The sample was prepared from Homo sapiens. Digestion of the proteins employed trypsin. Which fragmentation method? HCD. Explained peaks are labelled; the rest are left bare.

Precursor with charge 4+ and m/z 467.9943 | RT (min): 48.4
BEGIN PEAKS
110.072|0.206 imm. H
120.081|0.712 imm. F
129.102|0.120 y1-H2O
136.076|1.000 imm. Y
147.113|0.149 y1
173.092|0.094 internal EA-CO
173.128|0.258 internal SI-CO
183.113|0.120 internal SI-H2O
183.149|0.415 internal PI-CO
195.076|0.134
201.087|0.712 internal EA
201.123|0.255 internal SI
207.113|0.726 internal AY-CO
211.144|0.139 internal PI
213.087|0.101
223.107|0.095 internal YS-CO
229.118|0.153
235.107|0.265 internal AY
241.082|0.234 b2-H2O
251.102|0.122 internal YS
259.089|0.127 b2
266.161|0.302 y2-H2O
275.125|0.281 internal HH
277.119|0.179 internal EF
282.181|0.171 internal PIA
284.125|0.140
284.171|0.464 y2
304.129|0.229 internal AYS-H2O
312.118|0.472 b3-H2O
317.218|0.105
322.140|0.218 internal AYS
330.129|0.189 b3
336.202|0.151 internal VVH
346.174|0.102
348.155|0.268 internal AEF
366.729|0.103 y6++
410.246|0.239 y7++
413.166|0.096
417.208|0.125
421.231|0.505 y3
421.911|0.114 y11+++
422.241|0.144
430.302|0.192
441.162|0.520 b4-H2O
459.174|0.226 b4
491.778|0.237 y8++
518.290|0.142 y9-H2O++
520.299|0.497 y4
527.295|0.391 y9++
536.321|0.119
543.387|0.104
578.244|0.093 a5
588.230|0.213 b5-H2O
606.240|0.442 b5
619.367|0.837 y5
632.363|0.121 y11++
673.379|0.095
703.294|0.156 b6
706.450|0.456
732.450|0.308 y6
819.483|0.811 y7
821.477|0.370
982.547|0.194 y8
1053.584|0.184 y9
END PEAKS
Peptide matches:
* EEAEFPIAYSIVVHHK (prob. 0.99)
Modified residues: none; Molecular formula: C87H129N21O25; Share of listed intensity explained: 86%; Source protein: Beta-1,3-galactosyl-O-glycosyl-glycoprotein beta-1,6-N-acetylglucosaminyltransferase (GCNT1, Q02742)